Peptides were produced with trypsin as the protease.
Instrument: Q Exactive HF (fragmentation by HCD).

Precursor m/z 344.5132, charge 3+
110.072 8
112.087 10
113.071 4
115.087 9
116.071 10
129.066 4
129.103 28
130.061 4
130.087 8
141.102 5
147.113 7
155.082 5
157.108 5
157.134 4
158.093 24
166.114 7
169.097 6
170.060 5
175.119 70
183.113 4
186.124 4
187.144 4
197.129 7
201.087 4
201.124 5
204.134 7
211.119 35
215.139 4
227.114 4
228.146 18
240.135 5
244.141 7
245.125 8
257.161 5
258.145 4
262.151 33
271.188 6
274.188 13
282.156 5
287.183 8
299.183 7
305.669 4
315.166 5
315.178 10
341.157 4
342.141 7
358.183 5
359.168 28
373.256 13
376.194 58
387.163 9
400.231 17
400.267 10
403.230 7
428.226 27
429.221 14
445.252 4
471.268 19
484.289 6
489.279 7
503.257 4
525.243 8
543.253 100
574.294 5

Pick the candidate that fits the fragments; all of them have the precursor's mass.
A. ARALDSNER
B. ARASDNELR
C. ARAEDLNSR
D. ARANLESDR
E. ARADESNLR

Candidate C. Matched b and y ions by option: 3 for A, 3 for B, 8 for C, 3 for D and 5 for E.

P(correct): 99%
What each peak is: b5 543.253, y1 175.119, y3 376.194, b2-NH3 211.119, y2 262.151, y3-NH3 359.168, b4 428.226, y1-NH3 158.093, y4-H2O 471.268, b2 228.146, a4 400.231, immonium R-NH3 112.087, y2-NH3 245.125, b5-H2O 525.243, y4 489.279, y2-H2O 244.141, b3 299.183, a3 271.188, int LNS 315.166, y3-H2O 358.183, b3-NH3 282.156, y1-H2O 157.108, int AE 201.087